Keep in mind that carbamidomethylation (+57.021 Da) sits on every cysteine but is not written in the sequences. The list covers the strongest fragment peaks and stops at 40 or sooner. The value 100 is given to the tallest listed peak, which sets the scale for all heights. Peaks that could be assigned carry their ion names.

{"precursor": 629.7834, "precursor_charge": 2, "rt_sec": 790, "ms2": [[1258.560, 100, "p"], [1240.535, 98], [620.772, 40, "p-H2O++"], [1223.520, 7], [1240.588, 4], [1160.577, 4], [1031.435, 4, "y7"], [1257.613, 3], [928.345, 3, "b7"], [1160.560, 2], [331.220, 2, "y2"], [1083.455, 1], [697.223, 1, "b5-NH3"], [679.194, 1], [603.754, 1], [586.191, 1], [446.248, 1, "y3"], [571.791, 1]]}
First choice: QVNY[+79.9663]EVDRR (highly likely, 90%)
Modifications: phosphorylation on Y4 | Formula: C49H80N17O20P | Calculated monoisotopic mass: 1257.5503 Da | Bonds covered: 3 of 8 | Protein's organism: Homo sapiens | Residues whose order the peaks leave open: Q1-V2, N3-V6

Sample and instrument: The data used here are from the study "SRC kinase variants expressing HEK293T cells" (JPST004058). Derived from Homo sapiens. Sample conditions: strain: HEK293T; material: cell lysate; extract: TiO2 phosphopeptide enrichment. Digestion enzyme: trypsin.